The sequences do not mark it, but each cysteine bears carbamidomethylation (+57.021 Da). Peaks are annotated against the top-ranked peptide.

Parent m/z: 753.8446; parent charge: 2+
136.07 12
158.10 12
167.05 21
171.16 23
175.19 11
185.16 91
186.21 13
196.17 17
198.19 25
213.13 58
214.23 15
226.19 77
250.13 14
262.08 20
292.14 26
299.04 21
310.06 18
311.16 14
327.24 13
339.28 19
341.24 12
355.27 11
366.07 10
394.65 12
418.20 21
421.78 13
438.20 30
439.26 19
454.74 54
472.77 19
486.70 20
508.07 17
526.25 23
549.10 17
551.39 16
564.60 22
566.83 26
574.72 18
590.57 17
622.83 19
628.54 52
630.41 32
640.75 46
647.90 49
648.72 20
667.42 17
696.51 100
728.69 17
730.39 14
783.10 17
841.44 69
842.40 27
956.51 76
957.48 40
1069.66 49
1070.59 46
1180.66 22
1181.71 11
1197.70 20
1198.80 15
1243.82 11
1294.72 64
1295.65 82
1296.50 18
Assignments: 175.19 [y1 +R], 262.08 [y2 +S], 526.25 [y4 +TY], 841.44 [y7 +NSN], 956.51 [y8 +D], 1069.66 [y9 +L], 1197.70 [y10 +Q], 1294.72 [y11 +P], 647.90 [y11++], 696.51 [y12++ +P], 213.13 [b2 +DP], 310.06 [b3 +P], 438.20 [b4 +Q], 551.39 [b5 +L], 158.10 [y1-NH3], 1180.66 [y10-NH3], 292.14 [b3-H2O], 185.16 [a2], 136.07 [imm. Y], 842.40 [y7 13C], 957.48 [y8 13C], 1181.71 [y10-NH3 13C], 1198.80 [y10 13C]
Candidate: DPPQLDNSNTYSR (prob. 0.99)
Formula: C62H95N19O25
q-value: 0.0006
Neutral mass: 1505.675 Da
Stretches of unproven order: N7-N9, T10-Y11

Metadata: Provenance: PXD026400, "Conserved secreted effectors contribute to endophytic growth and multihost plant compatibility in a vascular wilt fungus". Species: Fusarium oxysporum f. sp. lycopersici 4287. Recorded for this sample: strain: 4287; extract: secreted proteins, 3 kDa cutoff concentrate, in-gel trypsin digest. The protease here was trypsin. For these measurements the instrument was LTQ Orbitrap Elite. The fragment scans are low resolution (about ±0.5 m/z).